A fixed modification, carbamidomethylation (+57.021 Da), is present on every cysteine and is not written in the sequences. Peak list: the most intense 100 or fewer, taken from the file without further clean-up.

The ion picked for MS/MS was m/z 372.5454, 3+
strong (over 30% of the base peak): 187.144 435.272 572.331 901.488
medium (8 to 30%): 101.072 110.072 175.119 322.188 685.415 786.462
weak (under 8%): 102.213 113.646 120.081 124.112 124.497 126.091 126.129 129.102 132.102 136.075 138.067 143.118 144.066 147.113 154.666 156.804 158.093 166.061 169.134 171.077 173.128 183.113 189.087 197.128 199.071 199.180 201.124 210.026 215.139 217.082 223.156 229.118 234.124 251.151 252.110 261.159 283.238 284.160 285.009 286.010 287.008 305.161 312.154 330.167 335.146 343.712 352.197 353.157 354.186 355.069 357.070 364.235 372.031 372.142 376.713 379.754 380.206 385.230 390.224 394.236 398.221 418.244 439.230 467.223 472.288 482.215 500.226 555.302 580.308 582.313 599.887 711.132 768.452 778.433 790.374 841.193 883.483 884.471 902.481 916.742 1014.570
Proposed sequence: TIDTIHLFR (0.99)
PTMs: none | Chemical formula: C51H82N14O14 | Theoretical neutral mass: 1114.6135 Da | Precursor error: +0.8 ppm | Bond coverage: 8 of 8 | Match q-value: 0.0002 | From protein: Arp2/3 complex 34 kDa subunit (ACA1_066000, L8GWZ2) | Neutral mass: 1114.614 Da
Annotated peaks: 110.072 (imm H); 120.081 (imm F); 158.093 (y1-17); 175.119 (y1); 187.144 (a2); 189.087 (internal DT-28); 197.128 (b2-18); 199.071 (internal DT-18); 201.124 (internal ID-28); 215.139 (b2); 217.082 (internal DT); 223.156 (internal IH-28); 229.118 (internal ID); 251.151 (internal IH); 261.159 (internal LF); 305.161 (y2-17); 312.154 (b3-18); 322.188 (y2); 330.167 (b3); 352.197 (internal TIH); 364.235 (internal IHL); 398.221 (internal HLF); 418.244 (y3-17); 435.272 (y3); 467.223 (internal DTIH); 555.302 (y4-17); 572.331 (y4); 685.415 (y5); 768.452 (y6-18); 786.462 (y6); 883.483 (y7-18); 884.471 (y7-17); 901.488 (y7); 1014.570 (y8)

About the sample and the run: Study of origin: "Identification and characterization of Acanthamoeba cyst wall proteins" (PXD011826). The sample under study is from Acanthamoeba castellanii str. Neff. Sample details: strain: Neff; material: purified mature cyst walls. Digestion was done with trypsin.